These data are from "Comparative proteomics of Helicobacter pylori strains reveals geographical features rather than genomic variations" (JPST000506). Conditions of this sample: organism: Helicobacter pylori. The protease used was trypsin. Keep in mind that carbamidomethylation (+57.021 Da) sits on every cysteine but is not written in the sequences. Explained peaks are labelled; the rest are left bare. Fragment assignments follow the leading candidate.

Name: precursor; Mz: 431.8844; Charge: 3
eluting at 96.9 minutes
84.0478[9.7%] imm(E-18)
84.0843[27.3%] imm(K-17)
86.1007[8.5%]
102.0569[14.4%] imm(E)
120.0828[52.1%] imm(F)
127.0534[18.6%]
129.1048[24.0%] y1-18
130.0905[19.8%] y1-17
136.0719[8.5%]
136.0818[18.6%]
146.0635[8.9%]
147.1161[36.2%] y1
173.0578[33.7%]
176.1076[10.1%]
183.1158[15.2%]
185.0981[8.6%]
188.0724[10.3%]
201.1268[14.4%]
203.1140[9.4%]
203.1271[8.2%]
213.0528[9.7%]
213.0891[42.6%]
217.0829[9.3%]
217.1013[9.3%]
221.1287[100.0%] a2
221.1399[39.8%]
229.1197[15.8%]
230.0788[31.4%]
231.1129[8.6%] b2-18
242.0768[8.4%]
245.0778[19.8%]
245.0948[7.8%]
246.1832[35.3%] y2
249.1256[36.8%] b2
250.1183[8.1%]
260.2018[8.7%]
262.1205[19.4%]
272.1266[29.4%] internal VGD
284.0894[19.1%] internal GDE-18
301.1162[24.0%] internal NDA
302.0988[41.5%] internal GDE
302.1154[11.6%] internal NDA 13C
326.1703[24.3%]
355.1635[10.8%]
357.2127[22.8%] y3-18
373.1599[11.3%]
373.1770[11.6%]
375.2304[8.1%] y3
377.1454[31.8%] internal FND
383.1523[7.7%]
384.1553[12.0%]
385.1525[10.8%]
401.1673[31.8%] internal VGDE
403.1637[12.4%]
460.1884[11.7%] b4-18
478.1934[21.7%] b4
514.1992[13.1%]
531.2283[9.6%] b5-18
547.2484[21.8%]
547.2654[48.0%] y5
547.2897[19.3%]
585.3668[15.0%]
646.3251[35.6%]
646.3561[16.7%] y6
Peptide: TFNDAVVGDEVK (confident, 99%)
Modified residues: none
Monoisotopic mass: 1292.6248 Da
Error: +5.0 ppm
Backbone bonds with an ion: 7 of 11
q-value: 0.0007